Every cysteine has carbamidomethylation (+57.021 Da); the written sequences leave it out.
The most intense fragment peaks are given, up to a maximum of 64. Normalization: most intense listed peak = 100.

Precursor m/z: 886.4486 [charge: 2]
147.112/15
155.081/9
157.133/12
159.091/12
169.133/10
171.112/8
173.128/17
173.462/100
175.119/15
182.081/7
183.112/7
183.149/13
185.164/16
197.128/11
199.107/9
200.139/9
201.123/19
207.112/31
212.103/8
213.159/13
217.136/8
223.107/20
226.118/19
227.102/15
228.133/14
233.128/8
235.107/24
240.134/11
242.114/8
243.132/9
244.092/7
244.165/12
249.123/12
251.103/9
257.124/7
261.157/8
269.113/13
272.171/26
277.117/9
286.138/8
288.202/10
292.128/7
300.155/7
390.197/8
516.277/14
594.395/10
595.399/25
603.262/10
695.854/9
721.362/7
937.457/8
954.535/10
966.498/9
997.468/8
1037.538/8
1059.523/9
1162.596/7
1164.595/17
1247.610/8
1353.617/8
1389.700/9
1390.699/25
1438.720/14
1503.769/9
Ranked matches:
1) AYVFESLRPTPELSY, very high, 99%
Modifications: none
Formula: C83H122N18O25
Calculated monoisotopic mass: 1770.8829 Da
Share of listed intensity explained: 20%
Bonds covered: 8 of 14
Precursor neutral mass: 1770.883 Da
Peptide ends: one end was not made by the enzyme
Order taken from the database: A1-Y2, F4-E5, S6-R8, P9-T10, P11-E12
Fragment matches: {"y1": 182.081, "y2": 269.113, "y10": 1162.596, "y12": 1438.720, "b2": 235.107, "b8": 966.498, "b10": 1164.595, "b12": 1390.699, "b12++": 695.854, "b13": 1503.769, "y2-H2O": 251.103, "a2": 207.112}

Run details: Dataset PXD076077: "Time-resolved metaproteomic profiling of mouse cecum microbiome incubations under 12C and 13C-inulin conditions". Enzyme used for proteolysis: trypsin. Spectra from Orbitrap Fusion, fragmentation method HCD.